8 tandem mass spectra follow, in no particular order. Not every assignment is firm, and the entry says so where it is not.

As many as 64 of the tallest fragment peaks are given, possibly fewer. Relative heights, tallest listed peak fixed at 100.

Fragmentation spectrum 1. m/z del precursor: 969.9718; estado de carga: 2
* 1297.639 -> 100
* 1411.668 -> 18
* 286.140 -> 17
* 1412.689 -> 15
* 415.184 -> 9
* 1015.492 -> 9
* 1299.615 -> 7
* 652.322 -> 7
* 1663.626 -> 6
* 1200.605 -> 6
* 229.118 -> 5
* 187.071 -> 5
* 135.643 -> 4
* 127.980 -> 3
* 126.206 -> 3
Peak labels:
m/z 652.322: y4
m/z 1015.492: y7 +YTV
m/z 1297.639: y10 +PAN
m/z 1411.668: y11 +N
m/z 187.071: b2 +DA
m/z 286.140: b3 +V
m/z 415.184: b4 +E
m/z 229.118: int(VE)
Proposed peptide: DAVELNPANYTVWQYR
Posterior probability: 90%
Mass error: +1.0 ppm

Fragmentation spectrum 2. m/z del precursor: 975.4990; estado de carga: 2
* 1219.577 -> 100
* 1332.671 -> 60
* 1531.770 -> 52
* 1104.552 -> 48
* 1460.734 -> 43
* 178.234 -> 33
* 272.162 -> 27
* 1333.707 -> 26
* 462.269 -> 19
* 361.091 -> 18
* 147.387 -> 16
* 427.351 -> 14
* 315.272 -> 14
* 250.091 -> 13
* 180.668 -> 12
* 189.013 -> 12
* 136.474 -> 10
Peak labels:
m/z 462.269: y4
m/z 1104.552: y10
m/z 1460.734: y13 +EIN
m/z 1531.770: y14 +A
m/z 272.162: b3 +SAL
Proposed peptide: SALFAEINQGENITSSLR
Posterior probability: 90%
Mass error: -1.0 ppm

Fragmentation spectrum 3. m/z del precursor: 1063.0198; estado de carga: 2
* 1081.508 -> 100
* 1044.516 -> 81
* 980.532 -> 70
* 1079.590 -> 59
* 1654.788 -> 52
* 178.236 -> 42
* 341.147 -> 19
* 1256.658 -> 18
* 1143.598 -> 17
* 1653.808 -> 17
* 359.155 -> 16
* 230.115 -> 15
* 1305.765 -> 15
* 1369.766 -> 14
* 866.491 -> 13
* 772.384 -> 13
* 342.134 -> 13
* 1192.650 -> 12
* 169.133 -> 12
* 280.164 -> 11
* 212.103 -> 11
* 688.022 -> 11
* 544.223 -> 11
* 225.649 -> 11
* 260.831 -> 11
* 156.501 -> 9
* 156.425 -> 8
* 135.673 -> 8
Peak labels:
m/z 1081.508: y9
m/z 1653.808: y14
m/z 230.115: b2 +QT
m/z 359.155: b3 +E
m/z 1044.516: b9
m/z 212.103: b2-H2O
m/z 341.147: b3-H2O
m/z 342.134: b3-NH3
m/z 544.223: int(PETTD)
Proposed peptide: QTELPVTFQPETTDIYDK
Posterior probability: 60%
Also possible: none of these (confidence 40%)

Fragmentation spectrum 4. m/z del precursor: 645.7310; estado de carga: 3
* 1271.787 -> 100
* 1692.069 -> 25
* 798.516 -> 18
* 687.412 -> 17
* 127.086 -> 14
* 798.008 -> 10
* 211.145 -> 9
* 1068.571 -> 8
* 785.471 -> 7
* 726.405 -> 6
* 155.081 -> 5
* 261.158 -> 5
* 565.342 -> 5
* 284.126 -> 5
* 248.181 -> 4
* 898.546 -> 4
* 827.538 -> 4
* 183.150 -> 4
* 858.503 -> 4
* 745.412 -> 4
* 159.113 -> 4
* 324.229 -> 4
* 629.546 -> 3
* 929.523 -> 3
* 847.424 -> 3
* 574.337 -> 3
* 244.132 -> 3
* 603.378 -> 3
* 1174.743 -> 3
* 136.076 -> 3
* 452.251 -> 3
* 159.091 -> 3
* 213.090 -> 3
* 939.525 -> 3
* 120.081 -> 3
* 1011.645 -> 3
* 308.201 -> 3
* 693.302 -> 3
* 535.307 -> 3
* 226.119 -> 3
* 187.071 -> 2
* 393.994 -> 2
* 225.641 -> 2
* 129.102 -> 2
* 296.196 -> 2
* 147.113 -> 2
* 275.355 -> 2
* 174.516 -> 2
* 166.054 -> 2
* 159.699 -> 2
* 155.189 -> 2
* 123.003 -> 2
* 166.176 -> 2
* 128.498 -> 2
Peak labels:
m/z 147.113: y1 +K
m/z 261.158: y2 +N
m/z 827.538: y7
m/z 1174.743: y10 +PHL
m/z 1271.787: y11 +P
m/z 798.008: y14++ +PIL
m/z 1692.069: y15 +P
m/z 244.132: b3 +VSG
m/z 858.503: b9
m/z 129.102: y1-H2O
m/z 226.119: b3-H2O
m/z 159.113: a2
m/z 127.086: int(GP-CO)
m/z 155.081: int(GP)
m/z 183.150: int(PI-CO)
m/z 211.145: int(PI)
m/z 308.201: int(PPI)
m/z 324.229: int(PIL)
m/z 798.516: y14++ isotope
Proposed peptide: VSGPPILPPHLLQVILNK
Posterior probability: 90%
Mass error: -0.3 ppm

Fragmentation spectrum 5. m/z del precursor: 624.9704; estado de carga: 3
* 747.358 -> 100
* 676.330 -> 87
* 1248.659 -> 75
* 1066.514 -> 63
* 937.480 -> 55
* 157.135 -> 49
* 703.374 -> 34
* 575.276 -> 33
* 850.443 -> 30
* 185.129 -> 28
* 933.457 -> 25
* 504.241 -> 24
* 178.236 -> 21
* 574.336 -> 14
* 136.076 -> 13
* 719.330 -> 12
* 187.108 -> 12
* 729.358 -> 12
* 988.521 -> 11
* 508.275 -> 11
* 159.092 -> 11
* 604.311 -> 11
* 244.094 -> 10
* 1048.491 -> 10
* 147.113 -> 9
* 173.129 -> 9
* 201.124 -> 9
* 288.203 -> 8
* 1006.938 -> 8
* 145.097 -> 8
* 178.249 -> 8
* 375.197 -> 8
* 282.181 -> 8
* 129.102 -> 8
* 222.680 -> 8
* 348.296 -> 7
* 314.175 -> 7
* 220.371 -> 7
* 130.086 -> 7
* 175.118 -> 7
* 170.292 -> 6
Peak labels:
m/z 147.113: y1 +K
m/z 375.197: y4 +NGG
m/z 504.241: y5 +E
m/z 575.276: y6 +A
m/z 676.330: y7 +T
m/z 747.358: y8 +A
m/z 933.457: y10 +SV
m/z 201.124: b2 +IS
m/z 129.102: y1-H2O
m/z 130.086: y1-NH3
m/z 187.108: y2-NH3
m/z 729.358: y8-H2O
m/z 282.181: b3-H2O
m/z 173.129: a2
m/z 244.094: int(NE)
m/z 136.076: immonium Y
Proposed peptide: ISVYYNEASVATAENGGK
Posterior probability: 90%
Mass error: -0.4 ppm

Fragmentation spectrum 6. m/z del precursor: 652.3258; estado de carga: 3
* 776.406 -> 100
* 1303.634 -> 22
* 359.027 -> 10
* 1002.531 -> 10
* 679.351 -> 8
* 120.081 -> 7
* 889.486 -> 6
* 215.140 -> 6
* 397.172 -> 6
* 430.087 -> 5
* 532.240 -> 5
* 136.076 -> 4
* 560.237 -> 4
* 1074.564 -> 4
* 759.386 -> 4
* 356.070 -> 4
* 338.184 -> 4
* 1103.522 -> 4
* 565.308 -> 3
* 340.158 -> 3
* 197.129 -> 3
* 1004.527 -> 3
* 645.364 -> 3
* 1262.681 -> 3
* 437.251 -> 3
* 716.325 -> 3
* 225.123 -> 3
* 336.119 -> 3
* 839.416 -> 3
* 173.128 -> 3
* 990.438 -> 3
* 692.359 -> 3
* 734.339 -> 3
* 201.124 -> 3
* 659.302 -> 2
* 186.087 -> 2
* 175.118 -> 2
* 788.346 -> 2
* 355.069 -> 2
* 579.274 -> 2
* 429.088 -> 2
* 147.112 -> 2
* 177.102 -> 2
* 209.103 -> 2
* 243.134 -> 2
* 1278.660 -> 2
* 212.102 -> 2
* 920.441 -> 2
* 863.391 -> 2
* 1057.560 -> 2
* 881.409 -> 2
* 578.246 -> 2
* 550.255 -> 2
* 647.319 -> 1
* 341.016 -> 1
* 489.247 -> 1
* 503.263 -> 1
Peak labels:
m/z 175.118: y1 +R
m/z 338.184: y2 +Y
m/z 437.251: y3 +V
m/z 565.308: y4 +Q
m/z 679.351: y5 +N
m/z 776.406: y6 +P
m/z 889.486: y7 +L
m/z 1074.564: y9 +AN
m/z 1278.660: y11 +GF
m/z 243.134: b2 +EL
m/z 578.246: b5 +DGY
m/z 734.339: b7 +VG
m/z 881.409: b8 +F
m/z 759.386: y6-NH3
m/z 1057.560: y9-NH3
m/z 225.123: b2-H2O
m/z 397.172: b4-H2O
m/z 560.237: b5-H2O
m/z 659.302: b6-H2O
m/z 716.325: b7-H2O
m/z 863.391: b8-H2O
m/z 215.140: a2
m/z 550.255: a5
m/z 186.087: int(AN)
m/z 212.102: int(PN)
m/z 336.119: int(DGY)
m/z 120.081: immonium F
m/z 136.076: immonium Y
Proposed peptide: ELDGYVGFANLPNQVYR
Posterior probability: 99%
Mass error: -1.5 ppm

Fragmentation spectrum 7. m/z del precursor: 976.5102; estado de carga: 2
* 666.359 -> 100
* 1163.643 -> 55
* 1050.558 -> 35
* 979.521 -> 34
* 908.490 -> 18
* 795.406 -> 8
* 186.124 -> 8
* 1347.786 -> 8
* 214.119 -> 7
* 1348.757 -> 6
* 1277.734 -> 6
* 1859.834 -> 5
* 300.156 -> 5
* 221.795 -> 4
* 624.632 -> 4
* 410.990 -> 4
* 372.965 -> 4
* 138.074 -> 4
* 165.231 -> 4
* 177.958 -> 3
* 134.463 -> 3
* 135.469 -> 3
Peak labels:
m/z 666.359: y6
m/z 795.406: y7 +E
m/z 908.490: y8 +L
m/z 979.521: y9 +A
m/z 1050.558: y10 +A
m/z 1163.643: y11 +L
m/z 214.119: b2 +NV
m/z 186.124: a2
Proposed peptide: NVFDEAILAALEPPEPAR
Posterior probability: 90%
Mass error: +0.4 ppm

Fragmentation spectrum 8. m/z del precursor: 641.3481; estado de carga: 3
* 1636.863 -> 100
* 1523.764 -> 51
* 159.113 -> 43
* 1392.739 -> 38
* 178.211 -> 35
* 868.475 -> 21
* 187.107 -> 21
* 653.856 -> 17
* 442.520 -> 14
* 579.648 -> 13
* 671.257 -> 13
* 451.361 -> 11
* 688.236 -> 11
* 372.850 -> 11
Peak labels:
m/z 1392.739: y13
m/z 1523.764: y14 +M
m/z 1636.863: y15 +L
m/z 868.475: y16++ +V
m/z 187.107: b2 +SV
m/z 159.113: a2
Proposed peptide: SVVLMSHLGRPDGQANLK
Posterior probability: 60%
Also possible: none of these (confidence 40%)

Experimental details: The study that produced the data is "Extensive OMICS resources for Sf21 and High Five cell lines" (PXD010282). The study covers Spodoptera frugiperda and Trichoplusia ni. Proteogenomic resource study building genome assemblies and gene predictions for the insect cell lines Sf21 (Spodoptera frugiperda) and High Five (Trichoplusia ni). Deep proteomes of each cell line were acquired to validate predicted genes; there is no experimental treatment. Proteins were proteolysed with trypsin. Multiply charged fragments may be listed at their singly charged m/z, since the data were charge-deconvoluted.